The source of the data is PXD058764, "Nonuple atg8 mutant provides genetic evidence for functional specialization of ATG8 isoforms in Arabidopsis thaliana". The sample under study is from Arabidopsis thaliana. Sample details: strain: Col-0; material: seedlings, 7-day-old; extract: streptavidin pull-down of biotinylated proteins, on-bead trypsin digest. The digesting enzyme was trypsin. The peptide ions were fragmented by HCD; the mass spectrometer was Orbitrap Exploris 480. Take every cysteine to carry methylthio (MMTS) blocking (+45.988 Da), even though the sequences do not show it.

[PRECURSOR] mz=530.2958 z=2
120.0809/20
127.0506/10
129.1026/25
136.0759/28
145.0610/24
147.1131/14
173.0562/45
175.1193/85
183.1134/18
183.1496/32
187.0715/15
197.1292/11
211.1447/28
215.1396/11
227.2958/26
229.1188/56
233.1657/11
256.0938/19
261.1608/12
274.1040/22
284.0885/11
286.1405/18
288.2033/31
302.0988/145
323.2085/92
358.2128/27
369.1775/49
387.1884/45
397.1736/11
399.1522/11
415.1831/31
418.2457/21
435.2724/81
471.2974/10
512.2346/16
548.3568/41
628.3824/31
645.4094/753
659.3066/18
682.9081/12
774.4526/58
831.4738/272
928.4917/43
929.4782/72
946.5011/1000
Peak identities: 175.12 is y1 +R; 288.20 is y2 +I; 435.27 is y3 +F; 548.36 is y4 +I; 645.41 is y5 +P; 323.21 is y5(2+); 774.45 is y6 +E; 831.47 is y7 +G; 946.50 is y8 +N(+0.98); 229.12 is b2 +IN(+0.98); 286.14 is b3 +G; 415.18 is b4 +E; 512.23 is b5 +P; 418.25 is y3-NH3; 628.38 is y5-NH3; 928.49 is y8-H2O; 929.48 is y8-NH3; 397.17 is b4-H2O; 387.19 is a4; 145.06 is int. N(+0.98)G-CO; 173.06 is int. N(+0.98)G; 183.15 is int. PI-CO; 187.07 is int. GE; 211.14 is int. PI; 233.17 is int. IF-CO; 261.16 is int. IF; 284.09 is int. N(+0.98)GE-H2O; 302.10 is int. N(+0.98)GE; 358.21 is int. PIF; 399.15 is int. N(+0.98)GEP; 471.30 is int. PIFI; 120.08 is Imm-F
Shortlist:
* IN(+0.98)GEPIFIR, probability 0.99
PTMs: deamidation on N2; Calculated monoisotopic mass: 1058.5760 Da; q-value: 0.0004; Observed mass: 1058.577 Da; Stretches of unproven order: none